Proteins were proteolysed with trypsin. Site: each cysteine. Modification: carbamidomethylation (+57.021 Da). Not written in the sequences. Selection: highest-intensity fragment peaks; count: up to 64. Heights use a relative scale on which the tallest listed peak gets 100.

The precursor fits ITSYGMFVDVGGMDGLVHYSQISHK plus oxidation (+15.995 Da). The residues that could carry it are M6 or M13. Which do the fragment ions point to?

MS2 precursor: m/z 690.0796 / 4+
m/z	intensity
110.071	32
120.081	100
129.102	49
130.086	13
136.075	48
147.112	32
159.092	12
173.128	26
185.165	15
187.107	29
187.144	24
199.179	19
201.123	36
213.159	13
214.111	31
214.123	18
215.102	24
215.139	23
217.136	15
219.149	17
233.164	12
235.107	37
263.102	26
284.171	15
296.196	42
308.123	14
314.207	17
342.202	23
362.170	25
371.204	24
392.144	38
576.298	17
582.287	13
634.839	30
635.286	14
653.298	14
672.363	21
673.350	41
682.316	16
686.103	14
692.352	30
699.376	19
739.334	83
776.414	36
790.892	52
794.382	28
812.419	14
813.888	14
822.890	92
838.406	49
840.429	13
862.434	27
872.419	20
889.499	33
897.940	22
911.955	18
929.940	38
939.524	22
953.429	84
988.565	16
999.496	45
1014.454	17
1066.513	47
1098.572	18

The modified site is M13, giving ITSYGMFVDVGGM(ox)DGLVHYSQISHK. Ion(s) y14^2 at 794.382, y15^2 at 822.890 and y17^2 at 929.940: match for M13, no match for M6.

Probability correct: 0.99
Assigned peaks: 147.112 [y1]; 284.171 [y2]; 371.204 [y3]; 699.376 [y6]; 862.434 [y7]; 999.496 [y8]; 1098.572 [y9]; 634.839 [y11^2]; 692.352 [y12^2]; 794.382 [y14^2]; 822.890 [y15^2]; 872.419 [y16^2]; 929.940 [y17^2]; 215.139 [b2]; 653.298 [b6]; 1014.454 [b9]; 129.102 [y1-18]; 130.086 [y1-17]; 790.892 [y15-64^2]; 813.888 [y15-18^2]; 840.429 [y16-64^2]; 897.940 [y17-64^2]; 635.286 [b6-18]; 187.144 [a2]; 308.123 [int SYG]; 362.170 [int FVD]; 110.071 [imm(H)]; 120.081 [imm(F)]; 136.075 [imm(Y)]